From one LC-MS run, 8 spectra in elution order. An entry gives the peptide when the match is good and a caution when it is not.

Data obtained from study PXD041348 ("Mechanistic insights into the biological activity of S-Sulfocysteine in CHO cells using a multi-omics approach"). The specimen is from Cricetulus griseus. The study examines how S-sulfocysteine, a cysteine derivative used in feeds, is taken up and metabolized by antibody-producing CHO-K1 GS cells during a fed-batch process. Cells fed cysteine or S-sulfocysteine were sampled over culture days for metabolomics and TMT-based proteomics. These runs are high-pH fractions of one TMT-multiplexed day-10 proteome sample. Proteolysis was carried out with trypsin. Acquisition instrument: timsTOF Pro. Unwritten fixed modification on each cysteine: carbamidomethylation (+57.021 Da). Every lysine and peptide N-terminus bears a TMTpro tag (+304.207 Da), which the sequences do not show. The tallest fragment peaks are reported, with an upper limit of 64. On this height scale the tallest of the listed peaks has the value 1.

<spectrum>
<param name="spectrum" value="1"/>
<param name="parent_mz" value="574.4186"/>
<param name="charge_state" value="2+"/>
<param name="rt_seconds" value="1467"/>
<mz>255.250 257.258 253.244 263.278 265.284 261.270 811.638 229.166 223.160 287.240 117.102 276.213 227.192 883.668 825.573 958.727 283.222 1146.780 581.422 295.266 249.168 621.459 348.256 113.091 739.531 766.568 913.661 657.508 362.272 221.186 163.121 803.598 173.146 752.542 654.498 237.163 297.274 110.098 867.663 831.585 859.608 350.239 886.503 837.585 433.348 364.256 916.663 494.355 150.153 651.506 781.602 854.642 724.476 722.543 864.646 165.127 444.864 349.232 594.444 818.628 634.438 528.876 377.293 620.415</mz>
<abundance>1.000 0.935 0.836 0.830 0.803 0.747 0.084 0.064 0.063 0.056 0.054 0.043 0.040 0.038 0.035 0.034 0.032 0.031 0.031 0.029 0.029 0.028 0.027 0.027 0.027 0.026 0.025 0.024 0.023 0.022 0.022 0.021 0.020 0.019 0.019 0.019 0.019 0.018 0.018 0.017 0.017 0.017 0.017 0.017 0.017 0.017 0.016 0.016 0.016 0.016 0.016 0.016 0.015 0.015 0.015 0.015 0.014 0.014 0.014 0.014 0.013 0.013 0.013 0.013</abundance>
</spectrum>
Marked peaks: no ion series assigned
Assignment: unassigned
Measured neutral mass: 1146.823 Da

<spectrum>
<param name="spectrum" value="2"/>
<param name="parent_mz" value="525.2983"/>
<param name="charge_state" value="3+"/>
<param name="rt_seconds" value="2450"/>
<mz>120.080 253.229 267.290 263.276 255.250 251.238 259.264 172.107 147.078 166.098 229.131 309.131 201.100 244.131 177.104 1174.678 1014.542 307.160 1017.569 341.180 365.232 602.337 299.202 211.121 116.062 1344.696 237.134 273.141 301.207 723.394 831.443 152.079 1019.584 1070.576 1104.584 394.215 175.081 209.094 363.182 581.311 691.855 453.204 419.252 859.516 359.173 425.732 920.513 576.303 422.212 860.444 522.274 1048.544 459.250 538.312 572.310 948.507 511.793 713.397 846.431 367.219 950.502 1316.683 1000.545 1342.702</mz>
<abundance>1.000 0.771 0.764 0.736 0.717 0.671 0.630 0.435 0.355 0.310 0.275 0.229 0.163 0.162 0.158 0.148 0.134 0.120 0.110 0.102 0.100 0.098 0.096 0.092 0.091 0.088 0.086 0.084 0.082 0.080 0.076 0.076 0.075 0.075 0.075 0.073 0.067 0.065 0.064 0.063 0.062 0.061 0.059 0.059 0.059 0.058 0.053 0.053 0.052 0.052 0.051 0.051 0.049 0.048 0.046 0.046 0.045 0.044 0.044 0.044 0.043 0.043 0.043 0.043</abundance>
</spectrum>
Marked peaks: no ion series assigned
Assignment: unassigned
Measured neutral mass: 1572.873 Da

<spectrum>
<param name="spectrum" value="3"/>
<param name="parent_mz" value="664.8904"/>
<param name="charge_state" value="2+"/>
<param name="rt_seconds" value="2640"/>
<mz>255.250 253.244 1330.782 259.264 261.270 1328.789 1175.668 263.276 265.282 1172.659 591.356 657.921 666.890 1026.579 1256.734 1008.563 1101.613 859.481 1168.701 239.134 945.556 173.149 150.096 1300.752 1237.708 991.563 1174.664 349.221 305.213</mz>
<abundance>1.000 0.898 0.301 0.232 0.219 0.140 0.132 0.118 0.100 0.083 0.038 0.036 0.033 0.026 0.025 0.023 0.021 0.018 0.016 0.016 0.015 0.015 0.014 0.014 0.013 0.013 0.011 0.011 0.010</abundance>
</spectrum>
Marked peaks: no ion series assigned
Assignment: none found
Measured neutral mass: 1327.766 Da

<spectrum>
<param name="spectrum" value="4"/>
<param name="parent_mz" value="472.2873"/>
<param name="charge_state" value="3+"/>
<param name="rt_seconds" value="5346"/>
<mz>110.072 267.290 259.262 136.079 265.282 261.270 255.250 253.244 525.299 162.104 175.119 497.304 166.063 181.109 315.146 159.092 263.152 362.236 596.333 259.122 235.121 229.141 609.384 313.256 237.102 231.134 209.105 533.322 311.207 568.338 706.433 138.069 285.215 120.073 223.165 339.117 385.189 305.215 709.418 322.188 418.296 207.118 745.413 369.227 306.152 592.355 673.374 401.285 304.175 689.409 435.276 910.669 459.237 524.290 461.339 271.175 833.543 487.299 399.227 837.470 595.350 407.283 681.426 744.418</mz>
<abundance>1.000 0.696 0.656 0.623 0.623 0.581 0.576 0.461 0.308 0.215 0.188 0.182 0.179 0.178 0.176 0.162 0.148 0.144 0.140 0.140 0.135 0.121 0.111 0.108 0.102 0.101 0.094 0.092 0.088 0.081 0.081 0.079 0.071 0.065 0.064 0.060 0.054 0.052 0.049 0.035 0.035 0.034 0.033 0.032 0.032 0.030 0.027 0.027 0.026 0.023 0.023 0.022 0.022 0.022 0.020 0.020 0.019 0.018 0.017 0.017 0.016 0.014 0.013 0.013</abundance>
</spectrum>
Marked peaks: no ion series assigned
Assignment: unassigned
Measured neutral mass: 1413.840 Da

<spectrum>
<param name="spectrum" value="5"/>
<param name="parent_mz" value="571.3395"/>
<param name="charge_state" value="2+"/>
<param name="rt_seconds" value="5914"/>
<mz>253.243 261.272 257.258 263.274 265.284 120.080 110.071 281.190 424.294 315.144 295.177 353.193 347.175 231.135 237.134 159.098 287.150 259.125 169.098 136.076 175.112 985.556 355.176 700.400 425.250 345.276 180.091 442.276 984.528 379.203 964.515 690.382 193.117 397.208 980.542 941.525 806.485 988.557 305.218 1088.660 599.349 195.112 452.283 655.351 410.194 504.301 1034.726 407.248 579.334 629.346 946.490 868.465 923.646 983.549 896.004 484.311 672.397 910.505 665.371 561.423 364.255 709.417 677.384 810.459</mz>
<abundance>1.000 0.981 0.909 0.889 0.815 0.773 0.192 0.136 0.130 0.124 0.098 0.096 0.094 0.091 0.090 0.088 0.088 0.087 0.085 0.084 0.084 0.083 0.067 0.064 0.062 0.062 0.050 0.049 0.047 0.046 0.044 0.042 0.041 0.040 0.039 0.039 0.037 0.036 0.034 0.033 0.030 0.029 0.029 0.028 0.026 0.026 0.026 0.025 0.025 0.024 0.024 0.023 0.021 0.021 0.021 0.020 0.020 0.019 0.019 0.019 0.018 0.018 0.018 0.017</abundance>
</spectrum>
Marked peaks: no ion series assigned
Assignment: unassigned
Measured neutral mass: 1140.664 Da

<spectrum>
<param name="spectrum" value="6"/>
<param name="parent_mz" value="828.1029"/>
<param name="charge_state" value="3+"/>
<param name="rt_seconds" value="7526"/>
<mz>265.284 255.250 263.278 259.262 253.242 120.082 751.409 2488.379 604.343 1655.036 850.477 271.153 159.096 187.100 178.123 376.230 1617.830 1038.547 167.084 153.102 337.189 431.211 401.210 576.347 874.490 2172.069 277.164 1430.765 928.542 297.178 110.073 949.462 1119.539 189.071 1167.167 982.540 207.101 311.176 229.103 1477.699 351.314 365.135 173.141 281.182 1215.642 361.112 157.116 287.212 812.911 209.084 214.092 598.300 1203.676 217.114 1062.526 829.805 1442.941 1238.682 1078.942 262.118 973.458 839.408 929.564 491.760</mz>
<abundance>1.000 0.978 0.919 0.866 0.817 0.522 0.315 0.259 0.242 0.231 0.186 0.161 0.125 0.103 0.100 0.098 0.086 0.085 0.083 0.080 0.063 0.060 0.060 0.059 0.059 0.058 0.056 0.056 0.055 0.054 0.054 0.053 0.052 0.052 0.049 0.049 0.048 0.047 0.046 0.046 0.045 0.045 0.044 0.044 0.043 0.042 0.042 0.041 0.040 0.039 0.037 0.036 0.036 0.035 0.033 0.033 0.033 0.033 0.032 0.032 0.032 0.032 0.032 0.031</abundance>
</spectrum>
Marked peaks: no ion series assigned
Assignment: no peptide assigned
Measured neutral mass: 2481.287 Da

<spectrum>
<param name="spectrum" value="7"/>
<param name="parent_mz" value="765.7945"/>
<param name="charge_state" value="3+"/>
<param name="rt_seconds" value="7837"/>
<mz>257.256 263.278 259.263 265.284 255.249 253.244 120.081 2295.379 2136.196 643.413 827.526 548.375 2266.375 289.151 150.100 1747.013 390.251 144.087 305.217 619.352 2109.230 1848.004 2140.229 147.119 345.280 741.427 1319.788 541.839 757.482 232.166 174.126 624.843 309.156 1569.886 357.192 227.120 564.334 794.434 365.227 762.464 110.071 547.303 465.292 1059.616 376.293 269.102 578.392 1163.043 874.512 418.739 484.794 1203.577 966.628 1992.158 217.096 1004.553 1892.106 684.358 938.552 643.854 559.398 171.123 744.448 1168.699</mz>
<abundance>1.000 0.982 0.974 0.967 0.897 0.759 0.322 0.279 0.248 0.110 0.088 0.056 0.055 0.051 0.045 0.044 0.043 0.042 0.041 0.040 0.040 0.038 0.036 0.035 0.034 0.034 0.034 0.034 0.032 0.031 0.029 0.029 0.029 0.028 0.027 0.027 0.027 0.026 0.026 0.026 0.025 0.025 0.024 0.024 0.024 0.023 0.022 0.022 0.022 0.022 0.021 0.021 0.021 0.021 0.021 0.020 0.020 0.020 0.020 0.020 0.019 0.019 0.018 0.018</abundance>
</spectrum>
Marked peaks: no ion series assigned
Assignment: unknown
Measured neutral mass: 2294.362 Da

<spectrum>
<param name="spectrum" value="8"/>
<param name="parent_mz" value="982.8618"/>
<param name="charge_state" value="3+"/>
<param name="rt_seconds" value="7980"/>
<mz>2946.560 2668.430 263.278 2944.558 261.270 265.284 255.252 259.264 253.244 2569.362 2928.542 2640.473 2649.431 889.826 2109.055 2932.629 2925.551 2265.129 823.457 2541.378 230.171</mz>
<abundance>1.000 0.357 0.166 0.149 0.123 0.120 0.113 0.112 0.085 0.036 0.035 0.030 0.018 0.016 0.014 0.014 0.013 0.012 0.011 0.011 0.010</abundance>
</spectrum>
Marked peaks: no ion series assigned
Assignment: no reliable match
Measured neutral mass: 2945.564 Da